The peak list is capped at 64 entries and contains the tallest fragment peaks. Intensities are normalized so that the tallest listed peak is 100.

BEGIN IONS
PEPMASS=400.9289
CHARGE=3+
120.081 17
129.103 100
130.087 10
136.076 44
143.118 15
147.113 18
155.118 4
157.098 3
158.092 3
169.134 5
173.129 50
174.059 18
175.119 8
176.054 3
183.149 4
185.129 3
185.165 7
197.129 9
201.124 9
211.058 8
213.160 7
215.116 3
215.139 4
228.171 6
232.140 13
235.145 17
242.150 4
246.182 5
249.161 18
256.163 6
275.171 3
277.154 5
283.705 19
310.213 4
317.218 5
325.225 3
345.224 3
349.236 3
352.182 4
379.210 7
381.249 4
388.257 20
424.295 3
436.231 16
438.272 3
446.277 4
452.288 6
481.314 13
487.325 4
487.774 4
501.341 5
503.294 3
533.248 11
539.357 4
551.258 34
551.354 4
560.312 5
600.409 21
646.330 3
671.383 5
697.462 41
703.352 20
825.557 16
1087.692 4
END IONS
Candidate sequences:
1. IYVKPVLAAVK (99%)
Mods: none
Chemical formula: C59H101N13O13
Calculated mass: 1199.7642 Da
Intensity explained: 48%
Protein match: Phosphoribosylformylglycinamidine cyclo-ligase (purM, P12043)
Organism: Bacillus subtilis
Ion assignments: 129.103: y1-H2O, 130.087: y1-NH3, 136.076: Y immonium, 147.113: y1, 228.171: y2-H2O, 242.150: AAV internal, 246.182: y2, 249.161: a2, 277.154: b2, 310.213: PVL internal, 317.218: y3, 325.225: VKP internal, 349.236: y7++, 381.249: PVLA internal, 388.257: y4, 424.295: VKPV internal, 452.288: PVLAA internal, 501.341: y5, 551.354: PVLAAV internal, 600.409: y6, 697.462: y7, 825.557: y8, 1087.692: y10

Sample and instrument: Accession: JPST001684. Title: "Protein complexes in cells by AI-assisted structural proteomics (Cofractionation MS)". The material is from Bacillus subtilis subsp. subtilis str. 168. Conditions of this sample: strain: 168. Digestion enzyme: trypsin. Tandem mass spectra were obtained on Q Exactive.